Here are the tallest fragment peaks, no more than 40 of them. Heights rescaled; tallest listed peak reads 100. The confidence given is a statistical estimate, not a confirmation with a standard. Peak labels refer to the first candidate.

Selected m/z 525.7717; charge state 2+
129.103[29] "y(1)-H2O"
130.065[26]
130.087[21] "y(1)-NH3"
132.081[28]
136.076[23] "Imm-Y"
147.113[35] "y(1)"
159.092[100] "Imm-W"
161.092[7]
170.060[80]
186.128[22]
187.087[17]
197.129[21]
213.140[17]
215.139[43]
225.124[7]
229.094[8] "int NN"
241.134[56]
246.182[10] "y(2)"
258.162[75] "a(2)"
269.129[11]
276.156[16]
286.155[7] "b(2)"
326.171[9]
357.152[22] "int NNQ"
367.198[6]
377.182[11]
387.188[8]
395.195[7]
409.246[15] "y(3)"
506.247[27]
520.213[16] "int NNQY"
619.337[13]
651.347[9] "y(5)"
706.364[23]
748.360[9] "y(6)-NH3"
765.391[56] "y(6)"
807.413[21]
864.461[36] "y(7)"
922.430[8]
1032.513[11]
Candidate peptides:
1. WVNNQYVK | 0.99
Mods: none | Monoisotopic mass: 1049.5294 Da | Precursor error: -0.6 ppm | Intensity explained: 49% | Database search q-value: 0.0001 | Protein: Glutamate--tRNA ligase (gltX, P22250) | Position in protein: 323-330 | Organism: Bacillus subtilis

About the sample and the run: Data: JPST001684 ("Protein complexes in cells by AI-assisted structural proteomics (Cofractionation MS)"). organism=Bacillus subtilis subsp. subtilis str. 168. Recorded for this sample: strain: 168. For digestion, trypsin was used. The mass spectrometer used for acquisition was Q Exactive.